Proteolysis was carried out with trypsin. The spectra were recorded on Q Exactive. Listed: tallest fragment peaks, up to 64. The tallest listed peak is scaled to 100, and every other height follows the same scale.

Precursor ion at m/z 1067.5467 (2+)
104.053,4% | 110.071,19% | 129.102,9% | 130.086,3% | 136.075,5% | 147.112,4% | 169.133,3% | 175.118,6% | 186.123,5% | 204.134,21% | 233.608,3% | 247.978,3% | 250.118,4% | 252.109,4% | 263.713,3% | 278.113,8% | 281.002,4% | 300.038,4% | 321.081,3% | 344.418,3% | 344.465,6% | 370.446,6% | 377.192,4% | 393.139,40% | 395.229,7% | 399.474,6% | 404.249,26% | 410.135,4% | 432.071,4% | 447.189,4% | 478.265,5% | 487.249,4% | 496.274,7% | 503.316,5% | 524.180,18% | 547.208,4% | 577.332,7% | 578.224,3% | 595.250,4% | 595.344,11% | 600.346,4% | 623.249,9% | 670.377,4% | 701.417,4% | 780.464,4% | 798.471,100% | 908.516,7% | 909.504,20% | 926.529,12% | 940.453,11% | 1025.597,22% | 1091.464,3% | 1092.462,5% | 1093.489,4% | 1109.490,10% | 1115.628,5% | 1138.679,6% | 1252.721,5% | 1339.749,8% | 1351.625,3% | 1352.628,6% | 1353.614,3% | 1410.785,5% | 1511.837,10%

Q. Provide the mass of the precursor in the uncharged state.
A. Applying (m/z − 1.00728) × 2 yields 2133.079 Da.

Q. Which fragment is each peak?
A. y1 (147.112), y2 (204.134), y4 (404.249), y5 (503.316), y7 (701.417), y8 (798.471), y9 (926.529), y10 (1025.597), y11 (1138.679), y12 (1252.721), y13 (1339.749), y13++ (670.377), y14 (1410.785), y15 (1511.837), b2 (278.113), b3 (393.139), b4 (524.180), b5 (623.249), b10 (1109.490), y1-H2O (129.102), y1-NH3 (130.086), y2-H2O (186.123), y8-H2O (780.464), y9-H2O (908.516), y9-NH3 (909.504), b10-NH3 (1092.462), a2 (250.118), a5 (595.250), int. PPTV (395.229), int. YDM (410.135), int. DMVT (447.189), int. PPTVT (496.274), int. PPTVTV (595.344), imm M (104.053), imm Y (136.075)

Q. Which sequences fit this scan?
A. NYDMVTASNIVQPPTVTVGK, 0.99

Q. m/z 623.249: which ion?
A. The m/z 623.249 peak is b5, meaning the first 5 residues (NYDMV), charge 1+.

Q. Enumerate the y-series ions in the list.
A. y1, y2, y4, y5, y7, y8, y9, y10, y11, y12, y13, y14 and y15.